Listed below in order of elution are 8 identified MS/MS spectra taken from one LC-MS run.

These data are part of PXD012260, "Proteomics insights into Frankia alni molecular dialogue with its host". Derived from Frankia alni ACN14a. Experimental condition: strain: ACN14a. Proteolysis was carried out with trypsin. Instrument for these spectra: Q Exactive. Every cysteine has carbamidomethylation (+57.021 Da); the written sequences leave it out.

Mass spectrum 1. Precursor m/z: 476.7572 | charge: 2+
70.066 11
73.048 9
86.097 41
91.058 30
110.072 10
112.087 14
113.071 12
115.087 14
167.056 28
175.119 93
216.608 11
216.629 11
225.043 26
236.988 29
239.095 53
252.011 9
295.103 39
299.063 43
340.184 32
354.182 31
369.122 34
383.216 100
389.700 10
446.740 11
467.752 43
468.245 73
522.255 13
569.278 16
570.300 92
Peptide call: GGLRADHAR (secure, 98%)
Assignments:
175.119 → y1 +R
383.216 → y3 +HA
569.278 → y5 +AD
570.300 → b6
354.182 → b7²⁺ +H
389.700 → b8²⁺ +A
467.752 → parent-H2O²⁺
468.245 → parent-NH3²⁺
86.097 → immonium L/I
110.072 → immonium H
112.087 → immonium R-NH3

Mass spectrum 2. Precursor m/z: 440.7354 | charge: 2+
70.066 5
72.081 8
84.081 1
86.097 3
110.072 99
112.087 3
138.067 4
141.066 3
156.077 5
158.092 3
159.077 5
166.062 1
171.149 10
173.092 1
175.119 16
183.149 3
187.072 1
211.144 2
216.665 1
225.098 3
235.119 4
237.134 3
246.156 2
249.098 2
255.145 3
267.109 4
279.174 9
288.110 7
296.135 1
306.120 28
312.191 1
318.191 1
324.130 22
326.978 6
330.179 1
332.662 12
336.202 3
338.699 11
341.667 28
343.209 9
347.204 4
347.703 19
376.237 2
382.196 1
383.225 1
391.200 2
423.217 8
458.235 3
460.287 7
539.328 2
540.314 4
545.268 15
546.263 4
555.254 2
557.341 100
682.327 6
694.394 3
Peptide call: GEHPLTAR (secure, 99%)
Assignments:
175.119 → y1 +R
246.156 → y2 +A
347.204 → y3 +T
460.287 → y4 +L
557.341 → y5 +P
279.174 → y5²⁺
694.394 → y6 +H
347.703 → y6²⁺
187.072 → b2 +GE
324.130 → b3 +H
158.092 → y1-NH3
330.179 → y3-NH3
539.328 → y5-H2O
540.314 → y5-NH3
338.699 → y6-H2O²⁺
306.120 → b3-H2O
159.077 → a2
296.135 → a3
173.092 → int(TA)
183.149 → int(PL-CO)
211.144 → int(PL)
235.119 → int(HP)
249.098 → int(EH-H2O)
267.109 → int(EH)
312.191 → int(PLT)
70.066 → immonium P
86.097 → immonium L/I
110.072 → immonium H
112.087 → immonium R-NH3

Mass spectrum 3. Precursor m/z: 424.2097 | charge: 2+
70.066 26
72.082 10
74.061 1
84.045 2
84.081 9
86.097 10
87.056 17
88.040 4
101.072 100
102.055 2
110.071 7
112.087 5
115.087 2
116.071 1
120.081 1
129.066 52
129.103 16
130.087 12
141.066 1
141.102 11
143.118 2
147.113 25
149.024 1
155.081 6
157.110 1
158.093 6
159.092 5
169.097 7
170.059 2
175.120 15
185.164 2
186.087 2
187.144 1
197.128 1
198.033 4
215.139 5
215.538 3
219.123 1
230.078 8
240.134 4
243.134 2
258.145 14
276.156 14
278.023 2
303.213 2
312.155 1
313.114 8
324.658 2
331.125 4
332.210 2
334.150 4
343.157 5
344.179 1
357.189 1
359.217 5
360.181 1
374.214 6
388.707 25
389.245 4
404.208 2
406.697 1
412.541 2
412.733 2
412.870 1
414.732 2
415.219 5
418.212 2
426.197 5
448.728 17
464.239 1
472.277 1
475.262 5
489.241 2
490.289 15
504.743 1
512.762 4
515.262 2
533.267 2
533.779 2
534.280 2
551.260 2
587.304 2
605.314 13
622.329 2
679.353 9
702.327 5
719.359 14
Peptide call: GANDTLEK (secure, 99%)
Assignments:
147.113 → y1 +K
276.156 → y2 +E
389.245 → y3 +L
490.289 → y4 +T
605.314 → y5 +D
719.359 → y6 +N
360.181 → y6²⁺
129.066 → b2 +GA
129.103 → y1-H2O
130.087 → y1-NH3
258.145 → y2-H2O
472.277 → y4-H2O
587.304 → y5-H2O
702.327 → y6-NH3
101.072 → a2
158.093 → int(AN-CO)
186.087 → int(AN)
187.144 → int(TL-CO)
197.128 → int(TL-H2O)
215.139 → int(TL)
230.078 → int(ND)
243.134 → int(LE)
313.114 → int(NDT-H2O)
331.125 → int(NDT)
74.061 → immonium T
84.045 → immonium E-H2O
84.081 → immonium K-NH3
86.097 → immonium L/I
87.056 → immonium N
88.040 → immonium D
102.055 → immonium E

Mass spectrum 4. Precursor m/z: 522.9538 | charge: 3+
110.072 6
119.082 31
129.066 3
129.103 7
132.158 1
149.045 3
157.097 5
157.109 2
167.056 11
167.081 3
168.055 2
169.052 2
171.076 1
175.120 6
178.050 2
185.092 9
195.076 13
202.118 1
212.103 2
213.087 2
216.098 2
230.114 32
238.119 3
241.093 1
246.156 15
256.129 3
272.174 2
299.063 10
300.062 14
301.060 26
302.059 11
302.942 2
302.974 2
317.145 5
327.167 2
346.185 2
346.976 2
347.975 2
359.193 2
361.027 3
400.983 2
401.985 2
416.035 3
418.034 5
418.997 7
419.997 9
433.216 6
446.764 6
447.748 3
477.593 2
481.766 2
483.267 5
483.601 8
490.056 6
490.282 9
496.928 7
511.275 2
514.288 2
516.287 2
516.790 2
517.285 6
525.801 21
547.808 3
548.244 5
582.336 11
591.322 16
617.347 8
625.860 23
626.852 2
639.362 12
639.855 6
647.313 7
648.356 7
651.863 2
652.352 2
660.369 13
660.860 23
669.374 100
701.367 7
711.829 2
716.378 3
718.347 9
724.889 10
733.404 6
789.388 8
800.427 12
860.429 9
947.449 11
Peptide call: TQSSLASPRPGGRPR (secure, 99%)
Assignments:
175.120 → y1 +R
272.174 → y2 +P
639.362 → y6
446.764 → y8²⁺ +PR
490.282 → y9²⁺ +S
525.801 → y10²⁺ +A
582.336 → y11²⁺ +L
625.860 → y12²⁺ +S
669.374 → y13²⁺ +S
733.404 → y14²⁺ +Q
230.114 → b2 +TQ
317.145 → b3 +S
648.356 → b13²⁺
157.109 → y1-H2O
481.766 → y9-NH3²⁺
516.790 → y10-H2O²⁺
617.347 → y12-NH3²⁺
660.369 → y13-H2O²⁺
660.860 → y13-NH3²⁺
724.889 → y14-NH3²⁺
212.103 → b2-H2O
213.087 → b2-NH3
202.118 → a2
517.285 → parent-NH3³⁺
157.097 → int(SP-CO)
167.081 → int(SP-H2O)
185.092 → int(SP)
238.119 → int(ASP-H2O)
256.129 → int(ASP)
359.193 → int(SSLA)
Looks chimeric with: GASEGQGLGNR, charge 2, m/z 523.25; its peaks: b2 129.066, b3 216.098, y3 346.185, y5 516.287, y7 701.367

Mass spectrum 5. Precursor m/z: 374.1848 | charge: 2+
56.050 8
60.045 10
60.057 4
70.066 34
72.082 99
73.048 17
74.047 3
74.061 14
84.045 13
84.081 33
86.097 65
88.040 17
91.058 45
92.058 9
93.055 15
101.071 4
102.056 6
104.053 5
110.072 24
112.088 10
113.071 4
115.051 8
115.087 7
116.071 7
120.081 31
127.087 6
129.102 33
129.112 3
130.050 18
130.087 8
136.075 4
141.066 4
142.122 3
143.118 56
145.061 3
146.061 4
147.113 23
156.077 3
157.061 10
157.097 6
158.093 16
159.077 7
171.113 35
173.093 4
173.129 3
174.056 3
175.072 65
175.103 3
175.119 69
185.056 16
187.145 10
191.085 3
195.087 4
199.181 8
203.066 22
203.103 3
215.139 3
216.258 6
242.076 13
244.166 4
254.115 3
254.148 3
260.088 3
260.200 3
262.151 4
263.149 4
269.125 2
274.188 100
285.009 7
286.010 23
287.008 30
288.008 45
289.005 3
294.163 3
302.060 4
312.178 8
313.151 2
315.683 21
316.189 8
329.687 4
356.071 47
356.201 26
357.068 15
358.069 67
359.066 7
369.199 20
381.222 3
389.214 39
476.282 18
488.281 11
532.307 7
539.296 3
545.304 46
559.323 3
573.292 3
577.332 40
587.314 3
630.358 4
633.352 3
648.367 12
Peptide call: DSGVDVR (secure, 99%)
Assignments:
175.119 → y1 +R
274.188 → y2 +V
389.214 → y3 +D
488.281 → y4 +V
545.304 → y5 +G
203.066 → b2 +DS
260.088 → b3 +G
158.093 → y1-NH3
185.056 → b2-H2O
242.076 → b3-H2O
88.040 → a1
175.072 → a2
60.045 → immonium S
72.082 → immonium V
112.088 → immonium R-NH3
129.112 → immonium R

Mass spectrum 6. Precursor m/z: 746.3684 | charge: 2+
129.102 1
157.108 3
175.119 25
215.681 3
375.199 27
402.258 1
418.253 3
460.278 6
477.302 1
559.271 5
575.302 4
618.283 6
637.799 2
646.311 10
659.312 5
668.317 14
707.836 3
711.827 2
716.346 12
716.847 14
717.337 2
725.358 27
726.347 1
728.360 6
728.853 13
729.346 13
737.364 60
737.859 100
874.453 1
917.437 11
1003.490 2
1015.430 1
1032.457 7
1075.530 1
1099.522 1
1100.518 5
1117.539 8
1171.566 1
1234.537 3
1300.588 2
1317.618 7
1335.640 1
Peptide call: RFRDAVEAGDAER (secure, 99%)
Assignments:
175.119 → y1 +R
375.199 → y3 +AE
618.283 → y6 +AGD
917.437 → y9 +AVE
1032.457 → y10 +D
1335.640 → y12 +FR
668.317 → y12²⁺
460.278 → b3 +RFR
575.302 → b4 +D
874.453 → b7 +AVE
1117.539 → b10 +AGD
559.271 → b10²⁺
1317.618 → b12 +AE
659.312 → b12²⁺
157.108 → y1-H2O
1015.430 → y10-NH3
1099.522 → b10-H2O
1100.518 → b10-NH3
1300.588 → b12-NH3
737.364 → parent-H2O²⁺
737.859 → parent-NH3²⁺

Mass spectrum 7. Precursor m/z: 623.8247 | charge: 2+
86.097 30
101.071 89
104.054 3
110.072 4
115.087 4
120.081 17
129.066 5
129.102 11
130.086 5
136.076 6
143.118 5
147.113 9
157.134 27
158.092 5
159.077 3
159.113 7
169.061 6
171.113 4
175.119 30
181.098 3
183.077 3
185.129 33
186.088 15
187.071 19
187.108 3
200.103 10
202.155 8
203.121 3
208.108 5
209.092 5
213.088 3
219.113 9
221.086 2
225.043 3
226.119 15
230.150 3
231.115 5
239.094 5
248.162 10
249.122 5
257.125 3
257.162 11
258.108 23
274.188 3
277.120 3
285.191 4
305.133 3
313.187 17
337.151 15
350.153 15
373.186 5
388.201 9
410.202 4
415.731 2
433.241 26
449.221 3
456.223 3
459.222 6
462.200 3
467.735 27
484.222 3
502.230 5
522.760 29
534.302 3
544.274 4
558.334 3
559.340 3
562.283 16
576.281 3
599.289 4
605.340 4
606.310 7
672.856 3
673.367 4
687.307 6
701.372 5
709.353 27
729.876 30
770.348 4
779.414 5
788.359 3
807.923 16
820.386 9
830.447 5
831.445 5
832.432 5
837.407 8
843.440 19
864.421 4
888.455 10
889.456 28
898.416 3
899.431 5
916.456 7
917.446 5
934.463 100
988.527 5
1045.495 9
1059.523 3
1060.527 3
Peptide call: LAQPQFEGQTK (secure, 99%)
Assignments:
147.113 → y1 +K
248.162 → y2 +T
433.241 → y4 +GQ
562.283 → y5 +E
709.353 → y6 +F
837.407 → y7 +Q
934.463 → y8 +P
467.735 → y8²⁺
185.129 → b2 +LA
313.187 → b3 +Q
129.102 → y1-H2O
130.086 → y1-NH3
230.150 → y2-H2O
544.274 → y5-H2O
820.386 → y7-NH3
410.202 → y7-H2O²⁺
916.456 → y8-H2O
459.222 → y8-NH3²⁺
1045.495 → y9-NH3
522.760 → y9-H2O²⁺
157.134 → a2
285.191 → a3
158.092 → int(GQ-CO)
159.077 → int(EG-CO)
169.061 → int(EG-H2O)
186.088 → int(GQ)
187.071 → int(EG)
200.103 → int(AQ)
226.119 → int(QP)
249.122 → int(FE-CO)
277.120 → int(FE)
373.186 → int(PQF)
462.200 → int(QFEG)
502.230 → int(PQFE)
687.307 → int(PQFEGQ)
86.097 → immonium L/I
101.071 → immonium Q
120.081 → immonium F

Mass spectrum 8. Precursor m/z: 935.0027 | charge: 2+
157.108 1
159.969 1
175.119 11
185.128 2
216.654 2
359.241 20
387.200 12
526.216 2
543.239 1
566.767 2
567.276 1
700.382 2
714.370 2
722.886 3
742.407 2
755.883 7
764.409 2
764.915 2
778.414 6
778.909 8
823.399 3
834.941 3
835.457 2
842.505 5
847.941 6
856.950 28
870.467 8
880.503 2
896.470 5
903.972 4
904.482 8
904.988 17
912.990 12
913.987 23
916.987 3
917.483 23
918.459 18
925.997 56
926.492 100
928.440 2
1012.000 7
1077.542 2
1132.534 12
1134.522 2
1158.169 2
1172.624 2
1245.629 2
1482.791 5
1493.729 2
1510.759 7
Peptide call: RTEPGRGGEIQITDALR (probable, 90%)
Assignments:
175.119 → y1 +R
359.241 → y3 +AL
1172.624 → y11
1482.791 → y14 +PGR
856.950 → y16²⁺ +TE
387.200 → b3 +RTE
1510.759 → b14
755.883 → b14²⁺
847.941 → b16²⁺ +AL
157.108 → y1-H2O
1493.729 → b14-NH3
925.997 → parent-H2O²⁺
926.492 → parent-NH3²⁺
185.128 → int(AL)